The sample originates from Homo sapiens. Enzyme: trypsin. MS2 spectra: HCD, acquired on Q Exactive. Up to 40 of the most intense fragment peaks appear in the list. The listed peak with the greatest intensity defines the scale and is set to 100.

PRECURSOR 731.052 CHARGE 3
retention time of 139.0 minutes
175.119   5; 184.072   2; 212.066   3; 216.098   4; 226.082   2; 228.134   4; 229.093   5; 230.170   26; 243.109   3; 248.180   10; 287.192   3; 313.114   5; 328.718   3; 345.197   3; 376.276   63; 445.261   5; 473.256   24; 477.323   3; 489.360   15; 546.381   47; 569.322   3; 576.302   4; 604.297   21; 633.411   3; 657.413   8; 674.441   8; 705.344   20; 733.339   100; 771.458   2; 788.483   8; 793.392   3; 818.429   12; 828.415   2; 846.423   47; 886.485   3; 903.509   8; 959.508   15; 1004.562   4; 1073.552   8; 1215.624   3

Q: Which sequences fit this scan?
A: (tmt)-GGEMEILNNTDNQGIK(tmt)
Confidence: 99%

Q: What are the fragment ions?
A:
* 376.28 = y1 +K(tmt)
* 489.36 = y2 +I
* 546.38 = y3 +G
* 674.44 = y4 +Q
* 788.48 = y5 +N
* 903.51 = y6 +D
* 1004.56 = y7 +T
* 287.19 = b1 +(tmt)-G
* 473.26 = b3 +GE
* 604.30 = b4 +M
* 733.34 = b5 +E
* 846.42 = b6 +I
* 959.51 = b7 +L
* 1073.55 = b8 +N
* 657.41 = y4-NH3
* 771.46 = y5-NH3
* 886.49 = y6-NH3
* 1215.62 = y9-NH3
* 828.42 = b6-H2O
* 445.26 = a3
* 576.30 = a4
* 705.34 = a5
* 818.43 = a6
* 216.10 = int NT
* 228.13 = int LN
* 229.09 = int NN
* 243.11 = int NQ
* 230.17 = whole tag